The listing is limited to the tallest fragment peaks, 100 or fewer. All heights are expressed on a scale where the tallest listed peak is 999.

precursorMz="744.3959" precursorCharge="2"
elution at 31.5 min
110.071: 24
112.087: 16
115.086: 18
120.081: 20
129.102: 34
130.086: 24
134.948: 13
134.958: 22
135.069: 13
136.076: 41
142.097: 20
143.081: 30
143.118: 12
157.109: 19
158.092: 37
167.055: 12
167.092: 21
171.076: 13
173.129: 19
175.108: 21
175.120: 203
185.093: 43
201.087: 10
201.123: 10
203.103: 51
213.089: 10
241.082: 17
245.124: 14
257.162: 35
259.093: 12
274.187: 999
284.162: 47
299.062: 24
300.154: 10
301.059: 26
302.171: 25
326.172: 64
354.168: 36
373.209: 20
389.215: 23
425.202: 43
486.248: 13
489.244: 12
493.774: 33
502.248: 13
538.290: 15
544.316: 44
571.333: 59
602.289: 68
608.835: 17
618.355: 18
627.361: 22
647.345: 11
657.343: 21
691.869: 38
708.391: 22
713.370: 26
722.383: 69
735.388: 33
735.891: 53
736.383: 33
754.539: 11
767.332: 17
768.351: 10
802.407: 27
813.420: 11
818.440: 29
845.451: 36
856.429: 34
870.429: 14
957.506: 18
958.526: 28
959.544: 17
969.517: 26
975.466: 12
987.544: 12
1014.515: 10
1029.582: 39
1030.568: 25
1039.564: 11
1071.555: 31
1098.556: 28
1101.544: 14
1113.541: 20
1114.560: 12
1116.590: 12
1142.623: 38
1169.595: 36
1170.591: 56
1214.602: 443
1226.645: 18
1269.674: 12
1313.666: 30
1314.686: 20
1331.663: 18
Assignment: TTVAELAQREDVR
Est. probability: 0.99
Formula: C61H106N20O23
Intensity explained: 60%
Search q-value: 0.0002
Observed mass: 1486.777 Da
Explained peaks:
| m/z | ion |
|---|---|
| 112.087 | Imm-R-NH3 |
| 157.109 | y1-H2O |
| 158.092 | y1-NH3 |
| 173.129 | int TV-CO |
| 175.108 | a2 |
| 175.120 | y1 |
| 185.093 | b2-H2O |
| 201.087 | int AE |
| 201.123 | int TV |
| 203.103 | b2 |
| 257.162 | y2-NH3 |
| 274.187 | y2 |
| 284.162 | b3-H2O |
| 300.154 | int VAE |
| 302.171 | b3 |
| 373.209 | b4 |
| 389.215 | y3 |
| 493.774 | y8(2+) |
| 502.248 | b5 |
| 657.343 | b12(2+) |
| 735.388 | prec-H2O(2+) |
| 735.891 | prec-NH3(2+) |
| 802.407 | y6 |
| 856.429 | y7-NH3 |
| 969.517 | y8-NH3 |
| 1098.556 | y9-NH3 |
| 1169.595 | y10-NH3 |
| 1214.602 | b11 |
| 1313.666 | b12 |

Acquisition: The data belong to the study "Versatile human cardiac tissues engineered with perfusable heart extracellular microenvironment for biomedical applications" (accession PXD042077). Source organism: Sus scrofa domesticus. Conditions of this sample: material: decellularized heart extracellular matrix hydrogel. Protease: trypsin. Tandem mass spectra were obtained on Q Exactive HF by means of HCD fragmentation.